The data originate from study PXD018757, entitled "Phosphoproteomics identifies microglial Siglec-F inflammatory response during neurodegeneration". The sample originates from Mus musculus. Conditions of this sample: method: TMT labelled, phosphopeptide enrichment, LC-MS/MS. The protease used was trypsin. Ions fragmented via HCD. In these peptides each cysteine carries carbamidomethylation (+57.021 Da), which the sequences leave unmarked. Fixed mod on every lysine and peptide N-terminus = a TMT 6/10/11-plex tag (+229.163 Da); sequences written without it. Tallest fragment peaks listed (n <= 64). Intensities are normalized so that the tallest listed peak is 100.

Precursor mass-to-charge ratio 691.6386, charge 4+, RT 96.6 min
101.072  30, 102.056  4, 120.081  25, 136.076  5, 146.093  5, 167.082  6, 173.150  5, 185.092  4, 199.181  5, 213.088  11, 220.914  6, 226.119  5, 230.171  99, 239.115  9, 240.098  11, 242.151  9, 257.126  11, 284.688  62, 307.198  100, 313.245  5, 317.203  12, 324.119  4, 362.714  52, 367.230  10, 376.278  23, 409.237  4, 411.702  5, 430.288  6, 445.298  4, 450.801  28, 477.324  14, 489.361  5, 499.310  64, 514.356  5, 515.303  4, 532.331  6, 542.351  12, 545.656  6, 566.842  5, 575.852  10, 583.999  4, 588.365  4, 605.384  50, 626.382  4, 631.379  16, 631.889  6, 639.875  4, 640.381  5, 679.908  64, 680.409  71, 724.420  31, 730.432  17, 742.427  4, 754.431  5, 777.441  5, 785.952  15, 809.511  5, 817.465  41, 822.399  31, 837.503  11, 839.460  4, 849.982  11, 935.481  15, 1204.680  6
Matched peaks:
376.278,y1
477.324,y2
605.384,y4
817.465,y6
409.237,y6^2+
631.379,y8^2+
679.908,y9^2+
730.432,y10^2+
317.203,b1
430.288,b2
822.399,b5
935.481,b6
785.952,y11-17^2+
849.982,y12-17^2+
499.310,b3-98
724.420,b5-98
837.503,b6-98
542.351,int(PSK)
754.431,int(PSKPD)
101.072,imm(Q)
230.171,intact tag
680.409,y9^2+ 13C
Proposed peptide: SLS[Phospho]PQLLQQTPSKPDGATK [99%]
Modifications: phosphorylation on S3 | Chemical formula: C110[13C]12H207N27[15N]3O39P | Mass error: +2.3 ppm | Matched intensity: 57% | Cleavages seen: 11 of 18 | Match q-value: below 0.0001 | Protein match: SH3 and multiple ankyrin repeat domains protein 2 (Shank2, Q80Z38)